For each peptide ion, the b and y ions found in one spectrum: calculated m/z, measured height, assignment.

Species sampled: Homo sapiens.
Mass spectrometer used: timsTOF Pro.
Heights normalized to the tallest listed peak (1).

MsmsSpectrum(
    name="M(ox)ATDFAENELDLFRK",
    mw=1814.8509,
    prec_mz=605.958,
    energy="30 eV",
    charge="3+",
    mz=[219.080, 282.187, 303.214, 339.700, 396.242, 435.154, 450.282, 460.764, 517.785, 563.366, 582.223, 582.306, 617.825, 653.260, 678.393, 691.359, 748.873, 782.303, 791.477, 799.396, 834.915, 835.380, 896.345, 920.520, 1025.388, 1034.563, 1163.605, 1381.711],
    ab=[0.365, 0.925, 0.598, 0.551, 0.981, 0.720, 0.607, 0.523, 0.729, 0.514, 0.215, 0.645, 0.645, 0.374, 1.000, 0.720, 0.794, 0.589, 0.402, 0.691, 0.925, 0.365, 0.252, 0.103, 0.430, 0.710, 0.598, 0.206],
    assignment=["b(2)", "y(4)^2+", "y(2)", "y(5)^2+", "y(6)^2+", "b(4)", "y(3)", "y(7)^2+", "y(8)^2+", "y(4)", "b(5)", "y(9)^2+", "y(10)^2+", "b(6)", "y(5)", "y(11)^2+", "y(12)^2+", "b(7)", "y(6)", "y(13)^2+", "y(14)^2+", "b(14)^2+", "b(8)", "y(7)", "b(9)", "y(8)", "y(9)", "y(11)"]
)

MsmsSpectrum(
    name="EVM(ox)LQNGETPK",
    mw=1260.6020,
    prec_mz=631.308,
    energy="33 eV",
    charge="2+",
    mz=[229.118, 244.166, 345.213, 376.154, 474.256, 489.238, 531.277, 617.296, 645.320, 773.379, 886.463, 1033.498],
    ab=[0.286, 0.363, 0.363, 0.393, 0.083, 0.185, 1.000, 0.292, 0.792, 0.810, 0.607, 0.280],
    assignment=["b(2)", "y(2)", "y(3)", "b(3)", "y(4)", "b(4)", "y(5)", "b(5)", "y(6)", "y(7)", "y(8)", "y(9)"]
)

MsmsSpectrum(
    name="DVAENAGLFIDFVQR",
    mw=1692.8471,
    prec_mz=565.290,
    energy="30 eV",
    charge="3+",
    mz=[215.103, 286.140, 303.178, 389.216, 402.246, 519.293, 529.225, 549.314, 600.262, 657.284, 664.341, 740.383, 770.368, 777.425, 917.436, 924.494, 1037.578, 1094.599],
    ab=[0.313, 0.278, 0.258, 0.202, 0.404, 0.111, 0.308, 0.717, 0.258, 0.394, 1.000, 0.207, 0.263, 0.596, 0.460, 0.475, 0.177, 0.151],
    assignment=["b(2)", "b(3)", "y(2)", "y(6)^2+", "y(3)", "y(8)^2+", "b(5)", "y(4)", "b(6)", "b(7)", "y(5)", "y(13)^2+", "b(8)", "y(6)", "b(9)", "y(7)", "y(8)", "y(9)"]
)

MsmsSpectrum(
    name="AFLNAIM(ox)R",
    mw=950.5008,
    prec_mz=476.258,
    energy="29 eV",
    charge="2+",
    mz=[219.113, 322.154, 332.197, 435.238, 506.276, 517.277, 620.318, 733.403],
    ab=[0.249, 0.534, 0.134, 0.189, 0.310, 0.131, 1.000, 0.614],
    assignment=["b(2)", "y(2)", "b(3)", "y(3)", "y(4)", "b(5)", "y(5)", "y(6)"]
)

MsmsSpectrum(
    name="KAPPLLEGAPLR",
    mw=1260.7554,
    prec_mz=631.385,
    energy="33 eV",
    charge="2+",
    mz=[385.256, 456.293, 507.329, 513.314, 620.413, 642.357, 749.456, 755.441, 868.525, 965.578, 1062.631, 1087.651, 1133.668],
    ab=[0.220, 0.142, 0.216, 1.000, 0.155, 0.233, 0.169, 0.311, 0.213, 0.233, 0.213, 0.078, 0.176],
    assignment=["y(3)", "y(4)", "b(5)", "y(5)", "b(6)", "y(6)", "b(7)", "y(7)", "y(8)", "y(9)", "y(10)", "b(11)", "y(11)"]
)

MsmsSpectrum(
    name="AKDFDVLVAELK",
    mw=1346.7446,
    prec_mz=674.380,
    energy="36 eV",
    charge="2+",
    mz=[460.277, 559.345, 577.262, 672.429, 676.330, 771.497, 789.414, 886.524, 888.483, 1033.593, 1148.620],
    ab=[1.000, 0.690, 0.352, 0.507, 0.930, 0.986, 0.690, 0.366, 0.620, 0.662, 0.155],
    assignment=["y(4)", "y(5)", "b(5)", "y(6)", "b(6)", "y(7)", "b(7)", "y(8)", "b(8)", "y(9)", "y(10)"]
)